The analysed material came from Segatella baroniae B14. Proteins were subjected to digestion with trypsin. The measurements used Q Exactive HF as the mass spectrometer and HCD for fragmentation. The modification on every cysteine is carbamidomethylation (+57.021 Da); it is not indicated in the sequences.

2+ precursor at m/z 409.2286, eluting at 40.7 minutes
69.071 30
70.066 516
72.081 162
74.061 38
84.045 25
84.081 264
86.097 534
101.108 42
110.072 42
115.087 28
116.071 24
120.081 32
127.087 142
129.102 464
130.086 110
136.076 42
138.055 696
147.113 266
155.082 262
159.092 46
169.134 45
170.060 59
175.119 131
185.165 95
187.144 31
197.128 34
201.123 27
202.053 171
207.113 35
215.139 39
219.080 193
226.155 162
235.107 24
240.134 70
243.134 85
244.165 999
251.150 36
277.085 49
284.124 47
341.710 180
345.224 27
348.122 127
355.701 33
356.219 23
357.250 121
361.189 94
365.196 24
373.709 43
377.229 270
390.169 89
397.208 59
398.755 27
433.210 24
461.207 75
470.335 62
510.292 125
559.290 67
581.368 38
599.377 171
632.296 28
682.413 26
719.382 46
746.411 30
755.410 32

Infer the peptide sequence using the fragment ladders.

The precursor, m/z 409.2286 with charge state 2+, has neutral mass 816.443 Da.

y ions: C-terminus first, starting mass water plus a proton (19.018):
y1 147.113: +128.095 = K
y2 244.165: +97.052 = P
y3 357.250: +113.085 = L/I
y4 470.335: +113.085 = L/I
y5 599.377: +129.042 = E
y6 746.411: +147.034 = M(+15.99)
Mass difference, last y ion to MH+: 71.04 = A

Start at 1.007 (a proton) and follow the b series from the N-terminus:
b2 219.080: +218.073 = a gap that may be A + M(+15.99), or M + S (this step gives no order)
b3 348.122: +129.042 = E
b4 461.207: +113.085 = L/I
What remains between the final b ion and the whole peptide (MH+, less water)? 338.23 = a gap, left open

Record: peptide AM(ox)ELLPK, matched; mass 816.442 Da, calculated. The ladders do not distinguish L from I.

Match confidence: high
Peak assignments: y1 +K (147.113); y2 +P (244.165); y3 +L (357.250); y4 +L (470.335); y5 +E (599.377); y6 +M(ox) (746.411); y6 2+ (373.709); b2 +AM(ox) (219.080); b3 +E (348.122); b4 +L (461.207); y1-H2O (129.102); y1-NH3 (130.086); y2-H2O (226.155); y5-H2O (581.368); y6-CH4SO (682.413); y6-CH4SO 2+ (341.710); y6-NH3 2+ (365.196); b2-CH4SO (155.082); b3-CH4SO (284.124); b4-CH4SO (397.208); b5-CH4SO (510.292); a4 (433.210); p-CH4SO 2+ (377.229); int EL-CO (215.139); int EL (243.134); int M(ox)E (277.085); int ELL (356.219); int M(ox)EL (390.169); P immonium (70.066); E-H2O immonium (84.045); K-NH3 immonium (84.081); L/I immonium (86.097); K immonium (101.108)